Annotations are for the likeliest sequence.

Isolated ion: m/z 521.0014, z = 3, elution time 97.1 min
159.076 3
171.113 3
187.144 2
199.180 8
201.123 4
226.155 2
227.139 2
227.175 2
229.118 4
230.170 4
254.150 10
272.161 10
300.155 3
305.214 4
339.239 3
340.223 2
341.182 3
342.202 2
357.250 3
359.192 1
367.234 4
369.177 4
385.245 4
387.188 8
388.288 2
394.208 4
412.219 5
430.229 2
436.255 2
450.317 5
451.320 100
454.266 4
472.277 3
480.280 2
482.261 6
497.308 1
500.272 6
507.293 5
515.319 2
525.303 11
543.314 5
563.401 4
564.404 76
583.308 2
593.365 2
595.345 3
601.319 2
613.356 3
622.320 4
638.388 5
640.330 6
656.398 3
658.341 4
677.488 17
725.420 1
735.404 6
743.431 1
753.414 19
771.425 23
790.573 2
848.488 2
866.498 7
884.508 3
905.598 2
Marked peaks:
451.320	y1 +K[TMTpro]
564.404	y2 +I
677.488	y3 +L
790.573	y4 +I
905.598	y5 +D
171.113	b2 +LG
272.161	b3 +T
385.245	b4 +L
472.277	b5 +S
543.314	b6 +A
656.398	b7 +L
771.425	b8 +D
884.508	b9 +I
254.150	b3-H2O
367.234	b4-H2O
454.266	b5-H2O
525.303	b6-H2O
638.388	b7-H2O
753.414	b8-H2O
866.498	b9-H2O
357.250	a4
515.319	a6
743.431	a8
159.076	int GT
199.180	int IL-CO
201.123	int LS
227.175	int IL
229.118	int LD
300.155	int ALD
342.202	int LDI
359.192	int GTLS
387.188	int SALD
305.214	tag ion
Candidate: LGTLSALDILIK[TMTpro]
Match confidence: 99%
Not ruled out: -
Precursor error: +0.1 ppm | Matched intensity: 78% | Bonds covered: 10 of 11 | Protein match: Cullin-associated NEDD8-dissociated protein 1 (Cand1, P97536) | Order not shown by the fragments: L1-G2

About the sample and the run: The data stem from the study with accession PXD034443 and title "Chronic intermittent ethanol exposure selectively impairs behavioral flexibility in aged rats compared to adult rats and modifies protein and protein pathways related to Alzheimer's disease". Origin (species): Rattus norvegicus. Sample conditions: material: hippocampus; time: young adult (8 weeks old at start); tmt mix: ethanol gavage and water gavage rats; fraction: 12. Protein cleavage by trypsin. The experiment used Q Exactive HF as its mass spectrometer.